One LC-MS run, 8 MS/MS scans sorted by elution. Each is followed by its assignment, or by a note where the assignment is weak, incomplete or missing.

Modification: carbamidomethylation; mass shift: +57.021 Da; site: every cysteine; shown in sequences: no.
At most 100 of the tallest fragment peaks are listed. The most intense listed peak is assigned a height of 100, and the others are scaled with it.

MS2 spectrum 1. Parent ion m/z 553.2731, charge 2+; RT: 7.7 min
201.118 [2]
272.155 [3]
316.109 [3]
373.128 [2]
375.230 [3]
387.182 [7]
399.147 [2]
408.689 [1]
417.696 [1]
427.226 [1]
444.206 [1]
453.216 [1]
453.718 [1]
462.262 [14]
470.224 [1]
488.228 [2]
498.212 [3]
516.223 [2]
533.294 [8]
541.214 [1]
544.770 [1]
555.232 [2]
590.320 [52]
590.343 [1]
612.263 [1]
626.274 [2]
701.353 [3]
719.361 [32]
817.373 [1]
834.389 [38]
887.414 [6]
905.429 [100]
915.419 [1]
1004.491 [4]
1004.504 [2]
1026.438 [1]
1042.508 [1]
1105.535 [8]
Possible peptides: no reliable match

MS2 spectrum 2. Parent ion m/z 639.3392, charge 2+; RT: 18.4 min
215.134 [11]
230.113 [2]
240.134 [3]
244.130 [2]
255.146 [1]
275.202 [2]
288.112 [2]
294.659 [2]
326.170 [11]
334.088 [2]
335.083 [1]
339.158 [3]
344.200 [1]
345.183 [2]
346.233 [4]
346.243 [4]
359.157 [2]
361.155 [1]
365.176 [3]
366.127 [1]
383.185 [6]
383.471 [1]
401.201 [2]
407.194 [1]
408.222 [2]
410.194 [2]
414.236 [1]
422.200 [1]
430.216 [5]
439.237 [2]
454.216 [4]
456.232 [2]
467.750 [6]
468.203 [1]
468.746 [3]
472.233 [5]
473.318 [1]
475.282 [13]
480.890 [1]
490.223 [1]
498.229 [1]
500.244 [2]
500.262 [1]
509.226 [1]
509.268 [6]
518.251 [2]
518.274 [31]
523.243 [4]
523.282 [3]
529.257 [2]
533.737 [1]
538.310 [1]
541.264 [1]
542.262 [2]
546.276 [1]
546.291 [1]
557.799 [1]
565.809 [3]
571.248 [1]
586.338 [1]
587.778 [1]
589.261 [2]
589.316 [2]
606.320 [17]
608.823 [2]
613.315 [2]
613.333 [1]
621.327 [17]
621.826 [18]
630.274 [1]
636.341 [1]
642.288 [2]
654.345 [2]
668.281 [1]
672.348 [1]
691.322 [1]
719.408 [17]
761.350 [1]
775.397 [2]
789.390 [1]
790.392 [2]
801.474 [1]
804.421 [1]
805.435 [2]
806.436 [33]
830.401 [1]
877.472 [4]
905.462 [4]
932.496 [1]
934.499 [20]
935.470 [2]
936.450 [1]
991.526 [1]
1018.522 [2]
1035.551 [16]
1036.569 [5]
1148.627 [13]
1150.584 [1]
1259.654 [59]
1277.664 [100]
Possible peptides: unassigned

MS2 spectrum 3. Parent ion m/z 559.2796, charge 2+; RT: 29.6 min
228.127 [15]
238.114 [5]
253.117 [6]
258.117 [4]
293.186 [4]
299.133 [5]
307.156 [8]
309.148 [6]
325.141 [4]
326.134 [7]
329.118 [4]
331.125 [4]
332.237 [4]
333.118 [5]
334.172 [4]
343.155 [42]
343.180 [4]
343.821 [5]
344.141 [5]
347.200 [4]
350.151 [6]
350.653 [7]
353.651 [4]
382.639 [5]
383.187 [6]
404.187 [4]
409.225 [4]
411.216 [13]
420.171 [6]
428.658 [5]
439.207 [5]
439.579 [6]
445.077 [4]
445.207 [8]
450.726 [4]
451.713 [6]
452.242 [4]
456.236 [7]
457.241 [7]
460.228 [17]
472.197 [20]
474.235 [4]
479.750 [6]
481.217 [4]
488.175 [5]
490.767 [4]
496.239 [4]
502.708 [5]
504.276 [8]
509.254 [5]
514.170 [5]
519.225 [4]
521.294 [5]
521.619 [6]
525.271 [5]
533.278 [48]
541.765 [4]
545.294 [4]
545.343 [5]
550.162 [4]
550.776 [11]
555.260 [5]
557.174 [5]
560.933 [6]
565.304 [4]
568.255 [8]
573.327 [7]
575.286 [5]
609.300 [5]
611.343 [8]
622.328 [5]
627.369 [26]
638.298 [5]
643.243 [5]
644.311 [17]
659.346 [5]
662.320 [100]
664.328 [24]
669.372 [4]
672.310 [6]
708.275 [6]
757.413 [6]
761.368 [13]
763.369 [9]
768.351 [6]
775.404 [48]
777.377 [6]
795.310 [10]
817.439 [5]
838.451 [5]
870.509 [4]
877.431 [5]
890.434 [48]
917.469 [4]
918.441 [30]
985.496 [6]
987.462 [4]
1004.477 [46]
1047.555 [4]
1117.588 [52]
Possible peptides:
1) INDIEWTAR (confidence 98%)
Peak labels: 662.320 y(5), 533.278 y(4), 775.404 y(6), 890.434 y(7), 1004.477 y(8), 343.155 b(3), 472.197 int NDIE, 644.311 y(5)-H2O, 550.776 prec-NH3²⁺, 568.255 b(5)-NH3, 456.236 b(4), 326.134 b(3)-NH3, 347.200 y(3)

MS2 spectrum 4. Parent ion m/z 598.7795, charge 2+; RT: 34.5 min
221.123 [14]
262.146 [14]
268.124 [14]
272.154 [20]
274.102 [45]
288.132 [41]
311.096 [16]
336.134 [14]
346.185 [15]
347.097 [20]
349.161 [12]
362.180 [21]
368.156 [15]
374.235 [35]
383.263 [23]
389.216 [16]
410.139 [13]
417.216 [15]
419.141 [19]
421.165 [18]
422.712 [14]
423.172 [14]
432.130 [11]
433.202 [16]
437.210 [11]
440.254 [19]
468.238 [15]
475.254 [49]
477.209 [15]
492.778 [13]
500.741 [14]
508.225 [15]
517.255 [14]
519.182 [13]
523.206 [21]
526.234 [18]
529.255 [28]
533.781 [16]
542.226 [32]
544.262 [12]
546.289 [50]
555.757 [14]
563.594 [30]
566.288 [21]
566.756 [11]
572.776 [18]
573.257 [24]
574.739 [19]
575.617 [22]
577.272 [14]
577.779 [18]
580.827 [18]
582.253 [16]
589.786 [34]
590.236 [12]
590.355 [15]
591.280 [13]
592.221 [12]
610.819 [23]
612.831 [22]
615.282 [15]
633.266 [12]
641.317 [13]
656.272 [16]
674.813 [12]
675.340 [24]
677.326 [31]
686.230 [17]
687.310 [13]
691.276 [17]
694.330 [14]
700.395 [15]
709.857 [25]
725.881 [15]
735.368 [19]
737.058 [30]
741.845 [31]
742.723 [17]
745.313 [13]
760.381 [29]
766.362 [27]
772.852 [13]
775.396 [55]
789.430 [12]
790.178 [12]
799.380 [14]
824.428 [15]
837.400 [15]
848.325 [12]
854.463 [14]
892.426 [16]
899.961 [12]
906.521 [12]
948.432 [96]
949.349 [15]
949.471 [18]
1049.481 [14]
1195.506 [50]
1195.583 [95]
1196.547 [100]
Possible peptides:
1) FTGDVMGDLNK (confidence 80%)
Peak labels: 1196.547 prec, 948.432 y(9), 546.289 y(5), 288.132 b(3)-H2O, 374.235 y(3), 677.326 y(6), 529.255 y(5)-NH3, 421.165 b(4), 221.123 a(2), 1049.481 y(10), 633.266 b(6)-H2O, 437.210 y(8)-H2O²⁺

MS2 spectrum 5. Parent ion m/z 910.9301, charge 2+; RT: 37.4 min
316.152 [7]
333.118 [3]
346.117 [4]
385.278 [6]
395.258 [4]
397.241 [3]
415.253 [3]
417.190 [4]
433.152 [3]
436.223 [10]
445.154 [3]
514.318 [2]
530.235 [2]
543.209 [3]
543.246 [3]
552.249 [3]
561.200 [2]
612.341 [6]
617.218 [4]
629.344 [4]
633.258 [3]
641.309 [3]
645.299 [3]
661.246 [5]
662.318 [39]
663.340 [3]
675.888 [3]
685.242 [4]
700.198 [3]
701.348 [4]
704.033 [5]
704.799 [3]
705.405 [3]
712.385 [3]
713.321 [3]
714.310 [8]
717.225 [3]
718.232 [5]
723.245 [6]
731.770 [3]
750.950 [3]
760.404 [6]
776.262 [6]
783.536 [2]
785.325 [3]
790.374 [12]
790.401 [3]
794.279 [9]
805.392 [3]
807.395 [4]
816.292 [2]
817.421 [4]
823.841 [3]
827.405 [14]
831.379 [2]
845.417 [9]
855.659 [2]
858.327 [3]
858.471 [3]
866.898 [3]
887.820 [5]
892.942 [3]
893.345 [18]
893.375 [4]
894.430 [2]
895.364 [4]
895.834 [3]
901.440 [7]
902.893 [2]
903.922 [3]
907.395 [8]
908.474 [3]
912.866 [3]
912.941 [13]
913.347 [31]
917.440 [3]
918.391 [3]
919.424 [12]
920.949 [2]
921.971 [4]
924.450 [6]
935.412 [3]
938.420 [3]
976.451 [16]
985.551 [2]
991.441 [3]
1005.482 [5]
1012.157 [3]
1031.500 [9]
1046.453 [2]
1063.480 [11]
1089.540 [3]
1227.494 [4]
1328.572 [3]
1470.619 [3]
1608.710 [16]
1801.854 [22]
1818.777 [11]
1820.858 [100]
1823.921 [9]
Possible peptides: none found

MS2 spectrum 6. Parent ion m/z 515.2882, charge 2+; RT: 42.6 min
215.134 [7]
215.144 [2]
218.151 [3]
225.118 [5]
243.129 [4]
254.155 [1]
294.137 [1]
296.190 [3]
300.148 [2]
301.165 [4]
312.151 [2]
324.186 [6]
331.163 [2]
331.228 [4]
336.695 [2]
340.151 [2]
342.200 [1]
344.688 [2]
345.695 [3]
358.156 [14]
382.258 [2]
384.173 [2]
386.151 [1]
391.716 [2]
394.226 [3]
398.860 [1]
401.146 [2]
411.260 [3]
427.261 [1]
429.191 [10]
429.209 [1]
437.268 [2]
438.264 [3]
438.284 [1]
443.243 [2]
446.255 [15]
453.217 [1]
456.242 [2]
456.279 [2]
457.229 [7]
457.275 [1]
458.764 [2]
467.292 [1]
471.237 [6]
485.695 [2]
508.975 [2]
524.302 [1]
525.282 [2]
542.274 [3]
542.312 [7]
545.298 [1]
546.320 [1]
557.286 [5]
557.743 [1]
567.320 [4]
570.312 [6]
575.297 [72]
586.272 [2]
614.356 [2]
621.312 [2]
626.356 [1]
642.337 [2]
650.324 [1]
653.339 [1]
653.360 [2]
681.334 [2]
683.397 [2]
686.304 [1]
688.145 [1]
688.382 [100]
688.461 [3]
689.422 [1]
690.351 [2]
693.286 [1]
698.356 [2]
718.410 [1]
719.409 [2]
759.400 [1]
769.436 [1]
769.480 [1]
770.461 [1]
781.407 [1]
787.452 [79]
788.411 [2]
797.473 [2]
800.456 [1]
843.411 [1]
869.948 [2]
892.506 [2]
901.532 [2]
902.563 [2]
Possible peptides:
1) EIVLEDIAK (confidence 95%)
Peak labels: 688.382 y(6), 787.452 y(7), 575.297 y(5), 446.255 y(4), 358.156 int LED, 429.191 int EDIA, 215.134 a(2), 457.229 int VLED, 324.186 b(3)-H2O, 557.286 y(5)-H2O, 225.118 b(2)-H2O, 243.129 b(2), 331.228 y(3), 218.151 y(2), 394.226 y(7)²⁺, 437.268 b(4)-H2O, 344.688 y(6)²⁺, 681.334 b(6)-H2O, 769.436 y(7)-H2O, 342.200 b(3)

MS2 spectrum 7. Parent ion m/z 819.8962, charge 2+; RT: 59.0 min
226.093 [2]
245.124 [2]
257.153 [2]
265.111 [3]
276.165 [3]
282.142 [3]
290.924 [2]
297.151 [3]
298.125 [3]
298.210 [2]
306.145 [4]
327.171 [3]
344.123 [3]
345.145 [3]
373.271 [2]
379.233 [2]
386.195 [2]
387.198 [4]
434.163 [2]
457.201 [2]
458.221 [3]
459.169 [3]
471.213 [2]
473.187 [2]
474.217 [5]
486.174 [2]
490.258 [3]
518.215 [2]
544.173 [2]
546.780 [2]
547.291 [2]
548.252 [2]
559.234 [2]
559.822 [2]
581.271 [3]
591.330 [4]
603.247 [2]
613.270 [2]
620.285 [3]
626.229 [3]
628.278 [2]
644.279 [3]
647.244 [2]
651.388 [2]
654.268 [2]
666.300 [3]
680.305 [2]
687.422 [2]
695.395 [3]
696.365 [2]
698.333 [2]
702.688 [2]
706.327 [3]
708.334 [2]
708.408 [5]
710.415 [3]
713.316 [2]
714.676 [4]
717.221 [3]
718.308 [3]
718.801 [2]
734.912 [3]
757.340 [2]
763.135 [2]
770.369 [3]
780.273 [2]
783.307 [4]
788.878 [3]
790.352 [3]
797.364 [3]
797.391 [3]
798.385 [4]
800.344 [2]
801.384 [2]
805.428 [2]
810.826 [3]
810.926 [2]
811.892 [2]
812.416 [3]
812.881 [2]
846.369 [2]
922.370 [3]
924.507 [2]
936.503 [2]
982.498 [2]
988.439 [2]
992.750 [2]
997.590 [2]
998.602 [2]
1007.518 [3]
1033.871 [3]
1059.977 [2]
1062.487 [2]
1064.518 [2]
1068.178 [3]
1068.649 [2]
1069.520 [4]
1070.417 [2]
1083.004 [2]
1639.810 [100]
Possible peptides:
1) VSSAEENVDGFMLIK (confidence 65%)
Peak labels: 708.408 y(6), 474.217 b(5), 770.369 y(14)²⁺, 805.428 y(7)-H2O, 651.388 y(5)

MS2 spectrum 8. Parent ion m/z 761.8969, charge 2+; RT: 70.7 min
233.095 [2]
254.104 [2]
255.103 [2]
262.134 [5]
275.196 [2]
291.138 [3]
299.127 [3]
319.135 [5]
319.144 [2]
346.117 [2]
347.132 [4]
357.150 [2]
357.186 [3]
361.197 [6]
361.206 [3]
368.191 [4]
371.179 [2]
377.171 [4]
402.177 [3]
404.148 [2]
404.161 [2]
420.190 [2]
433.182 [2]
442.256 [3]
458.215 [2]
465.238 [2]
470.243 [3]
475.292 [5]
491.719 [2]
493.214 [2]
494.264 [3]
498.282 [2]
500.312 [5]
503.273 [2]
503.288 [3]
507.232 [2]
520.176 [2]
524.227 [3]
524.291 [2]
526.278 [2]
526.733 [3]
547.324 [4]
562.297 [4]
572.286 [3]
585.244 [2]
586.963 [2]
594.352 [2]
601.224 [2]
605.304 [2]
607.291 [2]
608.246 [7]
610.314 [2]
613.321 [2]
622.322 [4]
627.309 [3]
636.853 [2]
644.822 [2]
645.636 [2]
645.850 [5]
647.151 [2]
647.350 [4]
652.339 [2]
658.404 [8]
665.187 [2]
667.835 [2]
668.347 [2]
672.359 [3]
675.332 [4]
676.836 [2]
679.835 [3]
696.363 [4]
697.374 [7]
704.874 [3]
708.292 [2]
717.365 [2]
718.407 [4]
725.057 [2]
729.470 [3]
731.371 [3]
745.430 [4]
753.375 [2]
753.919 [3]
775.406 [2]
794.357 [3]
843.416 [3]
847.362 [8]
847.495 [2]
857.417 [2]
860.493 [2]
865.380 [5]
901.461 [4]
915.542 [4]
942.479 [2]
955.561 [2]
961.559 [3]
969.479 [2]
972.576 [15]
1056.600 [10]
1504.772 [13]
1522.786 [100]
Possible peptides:
1) MTGGGFGGSIIALVDK (confidence 90%)
Peak labels: 1522.786 prec, 972.576 y(10), 847.362 b(10)-H2O, 658.404 y(6), 608.246 b(7), 262.134 y(2), 865.380 b(10), 645.850 y(14)²⁺, 696.363 y(15)²⁺, 915.542 y(9), 347.132 b(4), 361.206 y(3), 319.144 a(4), 404.161 b(5), 636.853 y(14)-H2O²⁺, 753.375 prec-NH3²⁺, 233.095 b(2)

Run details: The digesting enzyme was trypsin.